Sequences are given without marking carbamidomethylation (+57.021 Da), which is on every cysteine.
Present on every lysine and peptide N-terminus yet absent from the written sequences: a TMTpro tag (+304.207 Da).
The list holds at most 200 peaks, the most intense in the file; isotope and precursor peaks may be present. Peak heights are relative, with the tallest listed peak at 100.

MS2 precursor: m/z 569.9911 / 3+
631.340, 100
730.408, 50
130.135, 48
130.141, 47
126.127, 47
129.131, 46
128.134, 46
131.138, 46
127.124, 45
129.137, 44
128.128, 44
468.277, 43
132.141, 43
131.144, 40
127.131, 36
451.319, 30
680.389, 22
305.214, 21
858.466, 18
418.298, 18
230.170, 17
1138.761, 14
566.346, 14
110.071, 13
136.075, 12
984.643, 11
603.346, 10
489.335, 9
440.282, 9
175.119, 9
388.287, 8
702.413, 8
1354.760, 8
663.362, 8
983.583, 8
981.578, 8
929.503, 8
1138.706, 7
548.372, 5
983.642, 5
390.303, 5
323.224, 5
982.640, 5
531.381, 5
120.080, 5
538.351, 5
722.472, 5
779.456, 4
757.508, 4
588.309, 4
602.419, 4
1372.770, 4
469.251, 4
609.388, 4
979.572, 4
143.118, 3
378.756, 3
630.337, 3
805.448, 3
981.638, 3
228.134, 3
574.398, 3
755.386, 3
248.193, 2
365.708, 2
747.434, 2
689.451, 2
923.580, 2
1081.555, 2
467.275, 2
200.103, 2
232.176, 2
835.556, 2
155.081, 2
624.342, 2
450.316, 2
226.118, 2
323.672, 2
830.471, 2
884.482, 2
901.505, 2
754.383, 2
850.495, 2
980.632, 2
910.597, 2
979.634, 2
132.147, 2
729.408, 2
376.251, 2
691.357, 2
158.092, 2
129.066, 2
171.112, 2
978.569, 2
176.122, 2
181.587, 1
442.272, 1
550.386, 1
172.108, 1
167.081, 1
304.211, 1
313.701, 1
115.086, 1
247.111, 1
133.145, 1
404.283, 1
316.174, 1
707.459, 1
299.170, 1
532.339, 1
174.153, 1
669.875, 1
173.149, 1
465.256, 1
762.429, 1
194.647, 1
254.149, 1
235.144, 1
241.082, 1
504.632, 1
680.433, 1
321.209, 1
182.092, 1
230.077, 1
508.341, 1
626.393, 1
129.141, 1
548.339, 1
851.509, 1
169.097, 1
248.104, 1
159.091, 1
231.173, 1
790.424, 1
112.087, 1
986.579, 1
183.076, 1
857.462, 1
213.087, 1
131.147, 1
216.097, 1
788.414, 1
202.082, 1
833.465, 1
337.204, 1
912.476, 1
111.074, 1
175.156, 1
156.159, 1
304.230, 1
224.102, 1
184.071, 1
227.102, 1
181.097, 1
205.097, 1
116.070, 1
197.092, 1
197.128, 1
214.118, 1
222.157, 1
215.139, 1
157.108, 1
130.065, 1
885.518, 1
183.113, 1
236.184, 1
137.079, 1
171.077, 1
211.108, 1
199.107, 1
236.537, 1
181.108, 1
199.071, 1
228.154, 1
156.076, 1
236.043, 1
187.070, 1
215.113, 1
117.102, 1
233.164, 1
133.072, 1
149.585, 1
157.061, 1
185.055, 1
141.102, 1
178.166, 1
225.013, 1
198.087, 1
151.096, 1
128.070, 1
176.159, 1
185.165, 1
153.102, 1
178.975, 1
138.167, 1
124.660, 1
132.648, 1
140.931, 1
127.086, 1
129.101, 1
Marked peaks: 451.319 = y_1 +K | 566.346 = y_2 +D | 680.389 = y_3 +N | 779.456 = y_4 +V | 850.495 = y_5 +A | 468.277 = b_1 +Y | 631.340 = b_2 +Y | 730.408 = b_3 +V | 858.466 = b_4 +Q | 929.503 = b_5 +A | 548.339 = y_2-H2O | 663.362 = y_3-NH3 | 762.429 = y_4-NH3 | 833.465 = y_5-NH3 | 912.476 = b_5-NH3 | 440.282 = a_1 | 603.346 = a_2 | 702.413 = a_3 | 830.471 = a_4 | 901.505 = a_5 | 143.118 = int(AV-CO) | 171.112 = int(AV) | 172.108 = int(QA-CO) | 200.103 = int(QA) | 202.082 = int(ND-CO) | 214.118 = int(VN) | 228.134 = int(VQ) | 230.077 = int(ND) | 299.170 = int(VQA) | 136.075 = imm(Y) | 305.214 = whole tag | 126.127 = reporter | 127.124 = reporter | 127.131 = reporter | 128.128 = reporter | 128.134 = reporter | 129.131 = reporter | 129.137 = reporter | 129.141 = reporter | 130.135 = reporter | 130.141 = reporter | 131.138 = reporter | 131.144 = reporter | 131.147 = reporter | 132.141 = reporter | 132.147 = reporter | 133.145 = reporter | 137.079 = imm(Y) M+1
Candidate sequences:
1. YYVQAVNDK | 0.99
Modifications: only the fixed ones | Monoisotopic mass: 1706.9489 Da | Matched intensity: 73% | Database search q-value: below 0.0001 | From protein: Protein sidekick-2 (Sdk2, Q6V4S5) | Residues: 185-193 | Taxon: Mus musculus

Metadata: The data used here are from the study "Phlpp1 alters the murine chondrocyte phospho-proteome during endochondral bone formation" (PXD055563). Sample: Mus musculus. Recorded for this sample: material: chondrocytes; extract: total protein (unenriched); fraction: 09. Digested with trypsin. Measured on Orbitrap Fusion Lumos.